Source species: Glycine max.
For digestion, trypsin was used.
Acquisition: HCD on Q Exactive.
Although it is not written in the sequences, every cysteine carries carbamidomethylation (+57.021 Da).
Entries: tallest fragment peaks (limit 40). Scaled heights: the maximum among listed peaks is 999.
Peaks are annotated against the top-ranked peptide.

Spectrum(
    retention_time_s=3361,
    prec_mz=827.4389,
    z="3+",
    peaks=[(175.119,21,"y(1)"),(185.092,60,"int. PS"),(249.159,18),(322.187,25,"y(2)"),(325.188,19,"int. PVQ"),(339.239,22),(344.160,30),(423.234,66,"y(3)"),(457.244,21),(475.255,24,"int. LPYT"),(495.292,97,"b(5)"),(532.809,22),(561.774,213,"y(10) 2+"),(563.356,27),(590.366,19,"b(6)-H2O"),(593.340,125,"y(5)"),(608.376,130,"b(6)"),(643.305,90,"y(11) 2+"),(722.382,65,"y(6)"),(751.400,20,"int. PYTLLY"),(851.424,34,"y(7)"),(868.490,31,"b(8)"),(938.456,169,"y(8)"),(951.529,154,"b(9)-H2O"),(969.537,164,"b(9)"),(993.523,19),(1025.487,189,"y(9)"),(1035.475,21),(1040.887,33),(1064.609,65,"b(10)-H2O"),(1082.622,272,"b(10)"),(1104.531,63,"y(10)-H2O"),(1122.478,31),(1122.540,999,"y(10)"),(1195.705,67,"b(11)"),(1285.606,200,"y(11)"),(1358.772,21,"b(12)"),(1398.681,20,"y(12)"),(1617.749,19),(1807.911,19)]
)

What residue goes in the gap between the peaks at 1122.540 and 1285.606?
The interval measures 163.066 and matches tyrosine (Y), residue mass 163.063.

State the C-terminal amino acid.
Arginine, i.e. R.

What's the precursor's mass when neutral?
2479.295 Da, which is the difference m/z − 1.00728 multiplied by 3.

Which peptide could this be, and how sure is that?
LGPVQLPYTLLYPSSEEGLTFR
Chance of being right: 99%
Also possible: none

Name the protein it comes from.
Seed linoleate 13S-lipoxygenase-1 (LOX1.1, P08170), residues 810 to 831; the same sequence is also encoded elsewhere (other genes: 3).

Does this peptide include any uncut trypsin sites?
Missed cleavages: none.